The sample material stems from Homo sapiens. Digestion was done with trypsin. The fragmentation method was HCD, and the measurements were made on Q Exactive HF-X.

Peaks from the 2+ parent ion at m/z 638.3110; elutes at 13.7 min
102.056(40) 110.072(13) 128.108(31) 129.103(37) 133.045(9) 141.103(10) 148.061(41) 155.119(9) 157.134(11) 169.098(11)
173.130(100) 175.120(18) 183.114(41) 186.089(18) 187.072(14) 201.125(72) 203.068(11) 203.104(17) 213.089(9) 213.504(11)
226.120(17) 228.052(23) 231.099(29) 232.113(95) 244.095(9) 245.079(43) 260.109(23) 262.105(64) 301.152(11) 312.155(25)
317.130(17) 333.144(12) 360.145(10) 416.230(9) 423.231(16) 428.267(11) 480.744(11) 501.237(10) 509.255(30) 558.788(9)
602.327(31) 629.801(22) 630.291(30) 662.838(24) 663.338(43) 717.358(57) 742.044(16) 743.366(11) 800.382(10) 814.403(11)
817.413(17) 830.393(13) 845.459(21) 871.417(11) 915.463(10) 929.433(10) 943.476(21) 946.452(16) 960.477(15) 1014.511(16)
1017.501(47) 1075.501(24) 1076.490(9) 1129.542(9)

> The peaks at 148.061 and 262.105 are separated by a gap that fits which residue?
Between the peaks lies a gap of 114.044, matching asparagine (N), for which the residue mass is 114.043.

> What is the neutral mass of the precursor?
A neutral mass of 1274.607 Da follows from (m/z − 1.00728) × 2.

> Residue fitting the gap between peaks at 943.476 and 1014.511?
Subtraction gives 71.035, which matches the residue mass of alanine (A) (71.037).

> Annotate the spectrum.
148.061  y1
262.105  y2
333.144  y3
817.413  y7
946.452  y8
1075.501  y9
201.125  b2
830.393  b7
943.476  b8
1014.511  b9
244.095  y2-18
245.079  y2-17
800.382  y7-17
929.433  y8-17
183.114  b2-18
312.155  b3-18
173.130  a2
629.801  precursor-17(2+)
360.145  internal TEE
501.237  internal EENK
102.056  imm(E)

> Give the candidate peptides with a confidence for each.
* VTEENKELANE | secure, 99%

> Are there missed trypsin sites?
n = 1; after K6.

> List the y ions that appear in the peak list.
y1, y2, y3, y7, y8 and y9.

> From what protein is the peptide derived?
Thrombospondin-1 (THBS1, P07996), residues 301 to 311.

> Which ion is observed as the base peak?
m/z 173.130 represents a2, namely the first 2 residues (VT), charge 1+, minus CO.